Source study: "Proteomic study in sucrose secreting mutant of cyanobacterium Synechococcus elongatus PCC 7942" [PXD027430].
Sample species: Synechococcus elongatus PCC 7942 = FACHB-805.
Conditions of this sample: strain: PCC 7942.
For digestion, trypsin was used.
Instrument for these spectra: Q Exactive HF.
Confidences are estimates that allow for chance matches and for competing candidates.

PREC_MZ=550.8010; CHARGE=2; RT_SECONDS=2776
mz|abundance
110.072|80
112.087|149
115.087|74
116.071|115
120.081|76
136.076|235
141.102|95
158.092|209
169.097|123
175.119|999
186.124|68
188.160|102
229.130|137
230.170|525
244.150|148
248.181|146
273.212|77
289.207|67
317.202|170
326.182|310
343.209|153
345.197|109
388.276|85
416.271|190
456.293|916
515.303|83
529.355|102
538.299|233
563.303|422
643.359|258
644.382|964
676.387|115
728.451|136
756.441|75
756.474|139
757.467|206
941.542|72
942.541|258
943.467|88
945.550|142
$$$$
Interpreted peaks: y(1) (175.119), y(4) (538.299), b(3) (563.303), b(4) (676.387), y(1)-NH3 (158.092), a(1) (273.212), imm R-NH3 (112.087), imm F (120.081), imm Y (136.076), cleaved tag (230.170)
Candidate peptides:
1) [+229.1629]-AFDIYSR 95%
Mods: a TMT 6/10/11-plex tag on the N-terminus; Formula: C48[13C]4H78N11[15N]O14; Error: +0.9 ppm; Explained intensity: 35%; Bonds covered: 3 of 6; Measured neutral mass: 1099.587 Da; Order not fixed by the main ion series: A1-D3, Y5-S6
Likely interfering peptide: [+229.1629]-SVLDLPAR [z=2] - y(3) (343.209), b(2) (416.271), y(4) (456.293), b(3) (529.355), b(4) (644.382), b(5) (757.467)